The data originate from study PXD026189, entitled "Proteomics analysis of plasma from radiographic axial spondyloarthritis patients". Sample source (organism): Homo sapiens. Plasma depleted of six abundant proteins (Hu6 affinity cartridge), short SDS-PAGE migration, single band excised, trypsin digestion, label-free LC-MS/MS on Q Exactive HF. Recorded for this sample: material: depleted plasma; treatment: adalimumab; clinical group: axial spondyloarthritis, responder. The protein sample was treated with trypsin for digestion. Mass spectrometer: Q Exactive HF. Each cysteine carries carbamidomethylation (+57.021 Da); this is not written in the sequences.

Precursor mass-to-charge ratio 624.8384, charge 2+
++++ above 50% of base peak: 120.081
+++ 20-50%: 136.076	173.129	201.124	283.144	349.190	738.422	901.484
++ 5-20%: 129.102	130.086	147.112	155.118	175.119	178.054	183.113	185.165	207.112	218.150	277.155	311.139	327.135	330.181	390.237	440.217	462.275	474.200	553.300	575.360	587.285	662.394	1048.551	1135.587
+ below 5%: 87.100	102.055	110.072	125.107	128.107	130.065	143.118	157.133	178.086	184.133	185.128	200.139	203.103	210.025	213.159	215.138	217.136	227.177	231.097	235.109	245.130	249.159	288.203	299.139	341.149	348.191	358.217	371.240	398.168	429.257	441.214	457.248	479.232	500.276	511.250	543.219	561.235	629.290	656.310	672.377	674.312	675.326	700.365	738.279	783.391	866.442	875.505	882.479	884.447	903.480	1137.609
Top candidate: LSFYYLIMAK
Probability correct: 99%
Mods: none | Theoretical neutral mass: 1247.6624 Da | Error: -0.1 ppm | Matched intensity: 82% | Backbone bonds with an ion: 9 of 9 | Protein: Alpha-2-macroglobulin (A2M, P01023) | Order not fixed by the main ion series: none
Peak assignments: 147.112 y1 +K | 218.150 y2 +A | 349.190 y3 +M | 462.275 y4 +I | 575.360 y5 +L | 738.422 y6 +Y | 901.484 y7 +Y | 1048.551 y8 +F | 1135.587 y9 +S | 201.124 b2 +LS | 348.191 b3 +F | 511.250 b4 +Y | 674.312 b5 +Y | 129.102 y1-H2O | 130.086 y1-NH3 | 200.139 y2-H2O | 183.113 b2-H2O | 330.181 b3-H2O | 656.310 b5-H2O | 882.479 b7-H2O | 173.129 a2 | 207.112 int SF-CO | 217.136 int IM-CO | 227.177 int LI | 235.109 int SF | 245.130 int IM | 249.159 int YL-CO | 277.155 int YL | 283.144 int FY-CO | 299.139 int YY-CO | 311.139 int FY | 327.135 int YY | 358.217 int LIM | 390.237 int YLI | 398.168 int SFY | 440.217 int YYL | 474.200 int FYY | 553.300 int YYLI | 561.235 int SFYY | 587.285 int FYYL | 120.081 Imm-F | 136.076 Imm-Y